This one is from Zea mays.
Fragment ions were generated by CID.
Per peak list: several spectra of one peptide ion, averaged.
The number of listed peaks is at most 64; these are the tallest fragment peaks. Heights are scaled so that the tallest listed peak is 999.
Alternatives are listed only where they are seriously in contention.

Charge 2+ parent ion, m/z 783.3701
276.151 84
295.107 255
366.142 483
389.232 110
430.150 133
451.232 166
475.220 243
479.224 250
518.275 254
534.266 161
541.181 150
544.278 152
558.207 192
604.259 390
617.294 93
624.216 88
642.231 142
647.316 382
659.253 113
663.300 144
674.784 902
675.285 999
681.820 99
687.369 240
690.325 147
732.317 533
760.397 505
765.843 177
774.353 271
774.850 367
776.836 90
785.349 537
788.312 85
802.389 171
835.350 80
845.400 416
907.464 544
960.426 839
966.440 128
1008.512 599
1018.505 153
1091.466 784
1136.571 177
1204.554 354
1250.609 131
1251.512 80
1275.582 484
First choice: GEENQTFLEEIEK - firm, 99%
Modifications: none; Molecular formula: C67H104N16O27; Monoisotopic mass: 1564.7257 Da; Share of listed intensity explained: 33%; Bonds covered: 10 of 12; Order not fixed by the main ion series: G1-E2, E12-K13
Ions assigned: 1008.512: y8, 907.464: y7, 760.397: y6, 647.316: y5, 774.850: prec-NH3++, 774.353: prec-H2O++, 518.275: y4, 558.207: b5, 1136.571: y9, 541.181: b5-NH3, 690.325: y11++, 642.231: b6-NH3, 430.150: b4, 1250.609: y10, 659.253: b6, 389.232: y3, 681.820: y11-NH3++, 617.294: y10-NH3++, 788.312: b7-H2O, 276.151: y2